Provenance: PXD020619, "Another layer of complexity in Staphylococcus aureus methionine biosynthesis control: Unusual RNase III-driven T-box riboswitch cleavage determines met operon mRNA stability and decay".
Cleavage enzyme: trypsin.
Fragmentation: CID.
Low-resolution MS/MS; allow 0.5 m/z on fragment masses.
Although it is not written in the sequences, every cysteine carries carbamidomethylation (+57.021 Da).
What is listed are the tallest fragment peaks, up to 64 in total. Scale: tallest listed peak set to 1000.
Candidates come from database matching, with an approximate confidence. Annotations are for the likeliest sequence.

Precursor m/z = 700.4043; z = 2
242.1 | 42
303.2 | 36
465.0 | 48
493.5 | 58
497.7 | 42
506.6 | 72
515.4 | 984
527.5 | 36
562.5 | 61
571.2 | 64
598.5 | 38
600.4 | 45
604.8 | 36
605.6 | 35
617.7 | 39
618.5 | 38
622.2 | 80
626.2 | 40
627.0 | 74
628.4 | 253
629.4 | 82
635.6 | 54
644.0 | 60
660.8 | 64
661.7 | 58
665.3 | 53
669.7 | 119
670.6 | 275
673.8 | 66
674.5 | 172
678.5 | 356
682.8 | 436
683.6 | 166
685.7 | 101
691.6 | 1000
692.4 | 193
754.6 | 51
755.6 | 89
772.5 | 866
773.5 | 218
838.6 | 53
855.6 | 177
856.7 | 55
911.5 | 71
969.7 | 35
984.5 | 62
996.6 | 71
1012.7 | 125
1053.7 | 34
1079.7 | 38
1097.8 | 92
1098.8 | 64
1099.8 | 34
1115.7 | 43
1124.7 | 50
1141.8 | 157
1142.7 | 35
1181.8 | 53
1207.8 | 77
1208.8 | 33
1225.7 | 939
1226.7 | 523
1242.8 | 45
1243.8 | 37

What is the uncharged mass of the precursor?
1398.794 Da, which is the difference m/z − 1.00728 multiplied by 2.

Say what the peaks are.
{"y2": 303.2, "y5": 562.5, "y7": 772.5, "y8^2+": 465.0, "y9^2+": 515.4, "y11^2+": 644.0, "b2": 242.1, "b5": 628.4, "b7": 838.6, "b9": 996.6, "b10": 1097.8, "b11": 1225.7, "y7-H2O": 754.6, "y7-NH3": 755.6, "y8-NH3": 911.5, "y9-NH3": 1012.7, "b10-H2O": 1079.7, "b11-H2O": 1207.8, "a5": 600.4, "precursor-H2O^2+": 691.6, "b5 isotope": 629.4, "y7 isotope": 773.5, "b10 isotope": 1098.8, "b11 isotope": 1226.7}

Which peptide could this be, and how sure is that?
IQETRPLSATKR
Confidence: 99%
Could also be: none in contention

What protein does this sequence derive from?
Small ribosomal subunit protein uS17 (rpsQ, A6QJ83), residues 63 to 74.

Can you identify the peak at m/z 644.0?
At m/z 644.0: y11^2+, corresponding to the last 11 residues (QETRPLSATKR), charge 2+.

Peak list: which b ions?
b2, b5, b7, b9, b10 and b11.